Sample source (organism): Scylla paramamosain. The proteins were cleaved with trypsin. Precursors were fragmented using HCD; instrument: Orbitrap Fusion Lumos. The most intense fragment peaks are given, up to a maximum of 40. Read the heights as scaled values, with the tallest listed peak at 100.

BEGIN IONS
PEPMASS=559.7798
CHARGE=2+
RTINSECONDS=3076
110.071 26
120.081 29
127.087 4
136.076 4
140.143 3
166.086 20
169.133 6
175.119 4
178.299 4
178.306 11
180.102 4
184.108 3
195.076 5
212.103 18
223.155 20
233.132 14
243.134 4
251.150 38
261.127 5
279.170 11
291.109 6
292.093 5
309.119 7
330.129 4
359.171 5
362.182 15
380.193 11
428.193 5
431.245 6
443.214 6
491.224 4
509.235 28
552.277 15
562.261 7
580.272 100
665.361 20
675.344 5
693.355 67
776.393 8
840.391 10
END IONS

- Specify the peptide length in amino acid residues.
  It has 9 residues.

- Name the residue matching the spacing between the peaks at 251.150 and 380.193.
  Measured gap 129.043 versus residue mass 129.043: a match to glutamate (E).

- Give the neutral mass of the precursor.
  Result 1117.545 Da; calc: (m/z − 1.00728) × 2.

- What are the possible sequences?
  HLEEAIM(+15.99)LF
Certainty: 99%

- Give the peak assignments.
  580.272 b5
693.355 b6
251.150 b2
120.081 imm. F
509.235 b4
110.071 imm. H
166.086 y1
223.155 a2
665.361 a6
362.182 b3-H2O
552.277 a5
233.132 internal-IM(+15.99)-CO
380.193 b3
279.170 y2
840.391 b7
776.393 b7-CH4SO
562.261 b5-H2O
443.214 internal-LEEA
675.344 b6-H2O
261.127 internal-IM(+15.99)
330.129 internal-EEA
491.224 b4-H2O
243.134 internal-LE